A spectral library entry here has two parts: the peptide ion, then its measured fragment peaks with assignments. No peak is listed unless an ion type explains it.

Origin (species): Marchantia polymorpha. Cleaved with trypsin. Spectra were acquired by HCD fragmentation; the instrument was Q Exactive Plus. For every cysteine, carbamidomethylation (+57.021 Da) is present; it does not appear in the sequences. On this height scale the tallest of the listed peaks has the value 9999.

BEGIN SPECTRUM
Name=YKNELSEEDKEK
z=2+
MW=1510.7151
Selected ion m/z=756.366
129.102:9999 [y(1)-H2O+]
130.086:741 [y(1)-NH3+]
136.076:1664 [Imm-Y]
147.113:1244 [y(1)+]
275.138:598 [b(2)-NH3+]
276.158:554 [y(2)+]
292.166:3008 [b(2)+]
357.176:754 [int NEL]
404.250:1087 [y(3)+]
406.207:603 [b(3)+]
610.787:972 [y(10)++]
648.326:1547 [b(5)+]
674.832:1688 [y(11)++]
747.361:1899 [parent-H2O++]
864.397:3469 [b(7)+]
977.482:1904 [y(8)+]
1220.563:5268 [y(10)+]
1365.634:777 [b(11)+]
END SPECTRUM
Certainty: near certain, 99%

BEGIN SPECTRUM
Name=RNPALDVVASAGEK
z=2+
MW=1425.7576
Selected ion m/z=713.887
102.055:1885 [Imm-E]
129.102:9999 [y(1)-H2O+]
130.086:3128 [y(1)-NH3+]
147.112:7759 [y(1)+]
212.103:1282 [int NP]
258.144:1968 [y(2)-H2O+]
271.151:1297 [b(2)+]
333.176:3227 [y(3)+]
383.713:1578 [b(7)++]
404.214:2368 [y(4)+]
433.250:1968 [b(8)++]
491.244:1782 [y(5)+]
503.276:1777 [b(10)-H2O++]
562.281:4008 [y(6)+]
667.352:4917 [b(6)+]
704.872:3029 [parent-H2O++]
705.370:6214 [parent-NH3++]
766.414:1698 [b(7)+]
865.485:4283 [b(8)+]
936.516:3463 [b(9)+]
1094.592:2515 [b(11)+]
1151.611:3312 [b(12)+]
1156.619:1796 [y(12)+]
END SPECTRUM
Certainty: near certain, 99%

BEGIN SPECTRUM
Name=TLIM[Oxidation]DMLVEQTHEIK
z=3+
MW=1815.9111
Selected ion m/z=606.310
101.071:1160 [Imm-Q]
102.055:572 [Imm-E]
104.053:526 [Imm-M]
110.071:615 [Imm-H]
129.102:2163 [y(1)-H2O+]
130.086:1015 [y(1)-NH3+]
147.112:2191 [y(1)+]
185.164:1387 [int LV-CO]
187.143:9999 [a(2)+]
197.128:727 [b(2)-H2O+]
199.180:2002 [int LI-CO]
213.158:803 [int LV]
215.138:3803 [b(2)+]
227.175:642 [int LI]
260.195:816 [y(2)+]
261.126:840 [int IM[Oxidation]]
263.069:1041 [int M[Oxidation]D]
371.229:479 [y(3)-H2O+]
376.152:1055 [int IM[Oxidation]D]
394.109:1150 [int M[Oxidation]DM]
507.192:823 [int IM[Oxidation]DM]
526.295:616 [y(4)+]
534.930:455 [y(13)+++]
614.320:463 [y(10)++]
627.342:685 [y(5)+]
671.837:832 [y(11)++]
713.355:756 [y(12)-CH4SO++]
745.349:1058 [y(12)++]
755.402:756 [y(6)+]
769.897:852 [y(13)-CH4SO++]
801.893:844 [y(13)++]
884.442:2568 [y(7)+]
983.510:1981 [y(8)+]
1096.592:1079 [y(9)+]
1342.649:776 [y(11)+]
END SPECTRUM
Certainty: near certain, 98%

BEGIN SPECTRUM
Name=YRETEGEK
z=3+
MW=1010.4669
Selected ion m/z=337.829
102.055:5497 [Imm-E]
112.087:505 [Imm-R-NH3]
129.102:9999 [y(1)-H2O+]
130.086:4809 [y(1)-NH3+]
136.076:8295 [Imm-Y]
147.113:6782 [y(1)+]
159.076:527 [int EG-CO]
187.072:791 [int EG]
258.144:1564 [y(2)-H2O+]
266.629:793 [b(4)-H2O++]
276.156:1076 [y(2)+]
303.145:3159 [b(2)-NH3+]
320.171:1376 [b(2)+]
333.177:4240 [y(3)+]
415.704:1186 [y(7)-H2O++]
421.218:1016 [a(3)+]
424.709:981 [y(7)++]
444.209:2981 [y(4)-H2O+]
449.214:1361 [b(3)+]
462.218:995 [y(4)+]
506.238:530 [parent++]
522.269:874 [a(4)+]
532.253:1405 [b(4)-H2O+]
550.262:1688 [b(4)+]
END SPECTRUM
Certainty: near certain, 99%